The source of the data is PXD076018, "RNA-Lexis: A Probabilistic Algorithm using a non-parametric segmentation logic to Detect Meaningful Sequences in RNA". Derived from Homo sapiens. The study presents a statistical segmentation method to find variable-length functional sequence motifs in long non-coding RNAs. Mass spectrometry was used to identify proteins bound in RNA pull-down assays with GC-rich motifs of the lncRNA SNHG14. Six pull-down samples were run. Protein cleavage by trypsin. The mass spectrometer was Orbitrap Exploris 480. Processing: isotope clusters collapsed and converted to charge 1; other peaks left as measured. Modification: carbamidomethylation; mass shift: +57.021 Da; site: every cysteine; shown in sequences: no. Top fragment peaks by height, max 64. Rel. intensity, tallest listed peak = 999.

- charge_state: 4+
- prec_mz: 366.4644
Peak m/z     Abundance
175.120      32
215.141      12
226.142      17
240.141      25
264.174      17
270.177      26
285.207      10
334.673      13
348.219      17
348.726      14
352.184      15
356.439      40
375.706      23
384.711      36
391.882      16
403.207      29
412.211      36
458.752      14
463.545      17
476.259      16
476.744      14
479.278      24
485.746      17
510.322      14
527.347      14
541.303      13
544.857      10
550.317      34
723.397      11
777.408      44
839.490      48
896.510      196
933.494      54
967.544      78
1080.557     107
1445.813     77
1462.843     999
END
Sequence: RKPNAGGSPAPVRR 99%
Modified residues: none; Intensity explained: 72%; Organism: Homo sapiens; Measured neutral mass: 1461.828 Da; Order not fixed by the main ion series: R1-K2, G7-S8, P9-A10, P11-R13
Labelled peaks: 175.120 is y1, 527.347 is y4, 264.174 is y4++, 348.219 is y6++, 839.490 is y8, 896.510 is y9, 967.544 is y10, 541.303 is y11++, 285.207 is b2, 384.711 is b8++, 510.322 is y4-NH3, 479.278 is b4-NH3, 240.141 is b4-NH3++, 550.317 is b5-NH3, 375.706 is b8-H2O++, 1462.843 is parent